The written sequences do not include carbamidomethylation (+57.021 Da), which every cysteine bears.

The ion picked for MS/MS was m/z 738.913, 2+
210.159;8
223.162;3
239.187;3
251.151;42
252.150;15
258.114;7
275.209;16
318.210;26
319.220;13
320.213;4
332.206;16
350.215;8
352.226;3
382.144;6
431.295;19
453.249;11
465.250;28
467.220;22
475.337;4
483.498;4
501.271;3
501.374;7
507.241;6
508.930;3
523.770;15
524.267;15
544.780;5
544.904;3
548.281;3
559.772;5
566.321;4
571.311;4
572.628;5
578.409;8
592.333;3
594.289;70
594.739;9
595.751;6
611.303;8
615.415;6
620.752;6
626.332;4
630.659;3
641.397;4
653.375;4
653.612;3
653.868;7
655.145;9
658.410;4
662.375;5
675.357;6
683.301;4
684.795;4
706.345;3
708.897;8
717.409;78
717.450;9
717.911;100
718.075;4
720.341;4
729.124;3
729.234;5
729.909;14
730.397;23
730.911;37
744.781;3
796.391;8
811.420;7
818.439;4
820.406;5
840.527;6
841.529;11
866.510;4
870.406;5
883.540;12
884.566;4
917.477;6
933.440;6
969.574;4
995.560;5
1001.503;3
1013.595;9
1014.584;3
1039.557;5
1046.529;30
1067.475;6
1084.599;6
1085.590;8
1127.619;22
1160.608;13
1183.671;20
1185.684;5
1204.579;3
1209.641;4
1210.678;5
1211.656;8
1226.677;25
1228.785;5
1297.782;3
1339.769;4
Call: HLVDEPQNLIK(carb)K (60%); or HLVDEPQNLIKK(carb) (25%)
Annotated peaks (first sequence): 318.210 y2, 431.295 y3, 883.540 y7, 1127.619 y9, 1226.677 y10, 1339.769 y11, 251.151 b2, 350.215 b3, 465.250 b4, 594.289 b5, 933.440 b8, 467.220 b8^2, 1046.529 b9, 523.770 b9^2, 641.397 y5-17, 866.510 y7-17, 995.560 y8-17, 1209.641 y10-17, 332.206 b3-18, 571.311 b10-18^2, 729.909 p-18^2, 730.397 p-17^2, 453.249 internal-PQNL, 524.267 b9^2 iso1

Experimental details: Sampled organism(s): Ovis aries. Proteins were proteolysed with trypsin. The instrument was timsTOF Pro.